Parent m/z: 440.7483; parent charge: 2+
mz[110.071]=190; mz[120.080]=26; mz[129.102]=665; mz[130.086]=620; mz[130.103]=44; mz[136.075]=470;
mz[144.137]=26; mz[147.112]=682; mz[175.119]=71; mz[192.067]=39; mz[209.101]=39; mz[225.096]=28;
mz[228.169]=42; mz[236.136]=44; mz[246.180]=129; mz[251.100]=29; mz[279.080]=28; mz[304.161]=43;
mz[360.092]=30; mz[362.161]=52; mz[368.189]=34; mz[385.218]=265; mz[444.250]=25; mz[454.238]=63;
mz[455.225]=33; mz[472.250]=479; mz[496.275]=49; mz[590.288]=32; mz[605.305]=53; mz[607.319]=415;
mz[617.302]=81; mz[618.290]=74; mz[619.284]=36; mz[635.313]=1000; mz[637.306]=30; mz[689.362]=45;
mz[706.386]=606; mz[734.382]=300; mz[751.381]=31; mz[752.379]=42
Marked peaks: 147.112 [y1], 246.180 [y2], 496.275 [y4], 385.218 [b3], 472.250 [b4], 635.313 [b5], 734.382 [b6], 129.102 [y1-H2O], 130.086 [y1-NH3], 228.169 [y2-H2O], 368.189 [b3-NH3], 454.238 [b4-H2O], 455.225 [b4-NH3], 617.302 [b5-H2O], 618.290 [b5-NH3], 607.319 [a5], 706.386 [a6], 251.100 [SY internal], 136.075 [imm Y]
Candidates, best first:
1) RLDSYVK (confidence 0.95)
Modified residues: none | Formula: C39H65N11O12 | Theoretical neutral mass: 879.4814 Da | Mass error: +0.7 ppm | Matched intensity: 86% | Bonds covered: 4 of 6

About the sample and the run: Protein cleavage by trypsin. Recorded on Q Exactive HF.